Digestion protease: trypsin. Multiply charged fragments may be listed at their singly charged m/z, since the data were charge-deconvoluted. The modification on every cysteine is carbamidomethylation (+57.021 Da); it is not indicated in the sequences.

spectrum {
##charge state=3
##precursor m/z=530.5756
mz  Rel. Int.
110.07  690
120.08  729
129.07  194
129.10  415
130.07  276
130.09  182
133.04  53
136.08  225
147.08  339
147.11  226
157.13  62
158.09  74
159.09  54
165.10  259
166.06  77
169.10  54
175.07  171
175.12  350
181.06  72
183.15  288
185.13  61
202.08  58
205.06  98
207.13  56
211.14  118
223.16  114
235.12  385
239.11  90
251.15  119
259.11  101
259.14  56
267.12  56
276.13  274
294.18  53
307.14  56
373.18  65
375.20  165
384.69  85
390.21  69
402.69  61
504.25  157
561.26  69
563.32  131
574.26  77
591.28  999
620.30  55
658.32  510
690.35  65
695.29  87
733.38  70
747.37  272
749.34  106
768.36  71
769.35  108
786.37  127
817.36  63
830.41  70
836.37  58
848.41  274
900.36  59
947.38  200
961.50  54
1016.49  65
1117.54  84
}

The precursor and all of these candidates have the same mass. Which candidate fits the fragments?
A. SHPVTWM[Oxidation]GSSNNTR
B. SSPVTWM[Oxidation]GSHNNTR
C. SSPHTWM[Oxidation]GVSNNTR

Answer C: SSPHTWM[Oxidation]GVSNNTR. b and y ions that find a matching peak: 4 for A, 5 for B and 7 for C.

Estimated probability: 99%
Peak assignments:
y1 175.12
y4 504.25
y5 591.28
y6 690.35
y7 747.37
b2 175.07
b8 900.36
y1-NH3 158.09
y2-NH3 259.14
y3-NH3 373.18
y5-NH3 574.26
y8-CH4SO 830.41
y9-CH4SO 1016.49
y10-CH4SO 1117.54
b8-CH4SO 836.37
a2 147.08
imm(H) 110.07
imm(W) 159.09